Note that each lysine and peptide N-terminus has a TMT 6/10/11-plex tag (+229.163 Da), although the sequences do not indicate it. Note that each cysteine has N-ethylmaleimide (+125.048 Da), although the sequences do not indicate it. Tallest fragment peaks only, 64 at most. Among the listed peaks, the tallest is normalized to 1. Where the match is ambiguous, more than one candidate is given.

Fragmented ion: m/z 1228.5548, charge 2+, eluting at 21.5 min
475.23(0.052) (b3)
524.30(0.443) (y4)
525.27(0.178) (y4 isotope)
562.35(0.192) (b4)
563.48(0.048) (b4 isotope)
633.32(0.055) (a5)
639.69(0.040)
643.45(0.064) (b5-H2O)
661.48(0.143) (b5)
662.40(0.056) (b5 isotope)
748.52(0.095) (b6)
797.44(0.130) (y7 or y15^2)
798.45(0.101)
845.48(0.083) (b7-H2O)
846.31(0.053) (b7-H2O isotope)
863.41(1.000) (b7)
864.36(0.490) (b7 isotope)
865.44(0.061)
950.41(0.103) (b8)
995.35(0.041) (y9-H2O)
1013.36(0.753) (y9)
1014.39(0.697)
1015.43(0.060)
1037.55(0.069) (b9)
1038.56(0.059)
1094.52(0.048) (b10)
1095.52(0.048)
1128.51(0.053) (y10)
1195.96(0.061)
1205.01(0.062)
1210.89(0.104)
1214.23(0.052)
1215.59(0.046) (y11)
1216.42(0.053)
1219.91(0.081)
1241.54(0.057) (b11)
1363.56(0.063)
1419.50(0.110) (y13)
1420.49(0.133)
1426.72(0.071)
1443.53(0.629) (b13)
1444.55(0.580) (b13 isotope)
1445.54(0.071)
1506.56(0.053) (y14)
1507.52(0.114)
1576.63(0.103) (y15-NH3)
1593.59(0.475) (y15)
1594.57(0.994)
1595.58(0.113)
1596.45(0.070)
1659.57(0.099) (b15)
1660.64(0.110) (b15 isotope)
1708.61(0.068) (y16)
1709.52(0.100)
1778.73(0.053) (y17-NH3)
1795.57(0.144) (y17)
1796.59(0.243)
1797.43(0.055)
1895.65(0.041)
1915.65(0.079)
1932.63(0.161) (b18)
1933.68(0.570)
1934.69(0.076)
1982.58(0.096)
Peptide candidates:
1. SSASVSDSSGFSDSESADSVYR | 0.99
Mods: only the fixed ones
Chemical formula: C97[13C]4H155N26[15N]O44
Backbone bonds with an ion: 13 of 21

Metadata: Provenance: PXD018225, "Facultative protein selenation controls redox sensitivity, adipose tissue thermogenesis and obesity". Sample from Mus musculus. Proteolysis: trypsin. Recorded with CID fragmentation (instrument: LTQ Orbitrap Velos). MS2 resolution: low (0.5 m/z tolerance).